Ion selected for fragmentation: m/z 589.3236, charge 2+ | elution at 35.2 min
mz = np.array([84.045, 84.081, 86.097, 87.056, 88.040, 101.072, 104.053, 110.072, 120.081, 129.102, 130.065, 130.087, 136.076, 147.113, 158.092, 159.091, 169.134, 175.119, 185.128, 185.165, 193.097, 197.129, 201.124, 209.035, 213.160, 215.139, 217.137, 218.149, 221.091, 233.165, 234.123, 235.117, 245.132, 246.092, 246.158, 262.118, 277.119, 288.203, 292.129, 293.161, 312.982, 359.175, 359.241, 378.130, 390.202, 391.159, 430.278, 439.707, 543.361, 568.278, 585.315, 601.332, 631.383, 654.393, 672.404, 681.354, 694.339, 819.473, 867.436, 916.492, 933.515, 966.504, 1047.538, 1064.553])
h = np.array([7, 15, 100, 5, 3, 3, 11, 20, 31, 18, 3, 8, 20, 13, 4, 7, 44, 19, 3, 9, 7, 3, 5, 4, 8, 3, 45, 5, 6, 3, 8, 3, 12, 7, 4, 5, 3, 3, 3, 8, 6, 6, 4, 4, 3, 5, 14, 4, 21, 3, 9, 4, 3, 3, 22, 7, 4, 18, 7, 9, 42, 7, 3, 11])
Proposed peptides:
* IMNFEIALAR, 0.99
Molecular formula: C53H88N14O14S | Monoisotopic mass: 1176.6325 Da | Precursor mass error: +0.1 ppm | Intensity explained: 60% | Backbone bonds with an ion: 9 of 9 | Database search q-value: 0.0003 | Precursor neutral mass: 1176.633 Da | Order not shown by the fragments: none
Assignments: 84.045 (imm. E-H2O), 86.097 (imm. L/I), 87.056 (imm. N), 104.053 (imm. M), 120.081 (imm. F), 158.092 (y1-NH3), 175.119 (y1), 185.128 (int(IA)), 217.137 (a2), 234.123 (int(NF-CO)), 245.132 (b2), 246.092 (int(MN)), 246.158 (y2), 262.118 (int(NF)), 277.119 (int(FE)), 359.175 (b3), 359.241 (y3), 390.202 (int(FEI)), 391.159 (int(NFE)), 430.278 (y4), 543.361 (y5), 654.393 (y6-H2O), 672.404 (y6), 819.473 (y7), 916.492 (y8-NH3), 933.515 (y8), 1047.538 (y9-NH3), 1064.553 (y9)

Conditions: Sampled organism(s): Trichuris suis. Proteins were cut into peptides with trypsin. Instrument used: Q Exactive.